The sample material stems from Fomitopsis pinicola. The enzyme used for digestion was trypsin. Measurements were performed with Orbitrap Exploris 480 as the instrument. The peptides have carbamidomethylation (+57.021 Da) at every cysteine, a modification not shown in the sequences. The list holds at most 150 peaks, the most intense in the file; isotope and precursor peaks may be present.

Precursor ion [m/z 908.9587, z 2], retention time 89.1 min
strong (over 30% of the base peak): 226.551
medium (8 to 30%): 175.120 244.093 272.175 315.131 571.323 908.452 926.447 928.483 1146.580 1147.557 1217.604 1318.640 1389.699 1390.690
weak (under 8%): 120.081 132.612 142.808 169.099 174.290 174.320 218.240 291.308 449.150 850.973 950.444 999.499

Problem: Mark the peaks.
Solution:
| m/z | ion |
|---|---|
| 175.12 | y1 |
| 571.32 | y5 |
| 928.48 | y8 |
| 999.50 | y9 |
| 1146.58 | y10 |
| 1217.60 | y11 |
| 1318.64 | y12 |
| 1389.70 | y13 |
| 244.09 | b2 |
| 315.13 | b3 |
| 120.08 | imm(F) |

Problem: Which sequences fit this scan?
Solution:
1. DQALATAFADEIGPEIR - 0.99

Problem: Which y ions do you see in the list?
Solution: y1, y5, y8, y9, y10, y11, y12 and y13.

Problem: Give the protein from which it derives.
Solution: Signal recognition particle subunit SRP68 (DAEQUDRAFT_751133, A0A165PYM0, Daedalea quercina), residues 202 to 218; it is shared, with other genes numbering 1.

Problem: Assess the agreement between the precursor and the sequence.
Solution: Theoretical m/z = 908.9574, thus error = +1.4 ppm.

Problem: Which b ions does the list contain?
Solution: b2 and b3.